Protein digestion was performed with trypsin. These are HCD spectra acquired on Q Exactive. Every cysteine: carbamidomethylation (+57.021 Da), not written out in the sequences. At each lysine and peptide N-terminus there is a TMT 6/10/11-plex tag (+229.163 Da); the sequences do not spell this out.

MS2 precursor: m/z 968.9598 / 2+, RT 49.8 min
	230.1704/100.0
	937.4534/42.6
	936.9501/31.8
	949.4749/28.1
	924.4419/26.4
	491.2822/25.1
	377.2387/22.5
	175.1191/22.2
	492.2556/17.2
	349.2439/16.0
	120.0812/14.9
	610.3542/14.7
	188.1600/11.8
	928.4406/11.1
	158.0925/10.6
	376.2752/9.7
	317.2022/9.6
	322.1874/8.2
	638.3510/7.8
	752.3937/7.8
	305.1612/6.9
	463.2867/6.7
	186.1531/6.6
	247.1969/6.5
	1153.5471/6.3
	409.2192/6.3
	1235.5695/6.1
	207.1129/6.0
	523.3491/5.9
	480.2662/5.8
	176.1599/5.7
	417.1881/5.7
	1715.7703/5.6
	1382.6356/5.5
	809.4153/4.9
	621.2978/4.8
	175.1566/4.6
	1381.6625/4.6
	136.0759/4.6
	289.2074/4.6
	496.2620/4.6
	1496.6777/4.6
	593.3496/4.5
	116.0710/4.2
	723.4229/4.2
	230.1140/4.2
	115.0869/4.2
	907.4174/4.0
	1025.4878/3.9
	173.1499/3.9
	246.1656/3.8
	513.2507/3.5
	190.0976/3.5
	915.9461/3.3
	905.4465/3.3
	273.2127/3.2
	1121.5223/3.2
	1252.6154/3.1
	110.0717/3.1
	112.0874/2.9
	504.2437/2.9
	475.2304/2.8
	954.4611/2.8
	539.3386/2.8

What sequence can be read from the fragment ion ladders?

Neutral mass 1935.905 Da (precursor m/z 968.9598, 2+).

y series, reading in from the C-terminus, initial value water plus a proton (19.018):
y1 175.1191: +156.1013 = R
y2 322.1874: +147.0683 = F
y3 409.2192: +87.0318 = S
Beyond the last y ion, up to the whole peptide (MH+): 1527.69 = a gap (residues unknown)

We read the b series from the N-terminus, starting from a proton (1.007):
b1 377.2387: +376.2314 = F with the terminal +229.16
b2 491.2822: +114.0435 = N
b3 638.3510: +147.0688 = F
b4 752.3937: +114.0427 = N
b5 809.4153: +57.0216 = G
b6 924.4419: +115.0266 = D
b7 1025.4878: +101.0459 = T
b8 1153.5471: +128.0593 = Q
b9 1252.6154: +99.0683 = V
b10 1381.6625: +129.0471 = E

Across the two ladders, b 1381.6625 to the complement of y 409.2192: 147.04 = M(+15.99)

The matching sequence is FNFNGDTQVEM(ox)SFR, which has a calculated mass of 1935.899 Da.

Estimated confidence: 0.99
Fragment annotation: 175.12 y_1; 322.19 y_2; 409.22 y_3; 377.24 b_1; 491.28 b_2; 638.35 b_3; 752.39 b_4; 809.42 b_5; 924.44 b_6; 1025.49 b_7; 1153.55 b_8; 1252.62 b_9; 1381.66 b_10; 158.09 y_1-NH3; 305.16 y_2-NH3; 492.26 y_4-CH4SO; 621.30 y_5-CH4SO; 949.47 y_8-CH4SO; 1121.52 y_10-CH4SO; 1235.57 y_11-CH4SO; 1382.64 y_12-CH4SO; 1496.68 y_13-CH4SO; 907.42 b_6-NH3; 349.24 a_1; 463.29 a_2; 610.35 a_3; 112.09 R-NH3 immonium; 120.08 F immonium; 230.17 tag ion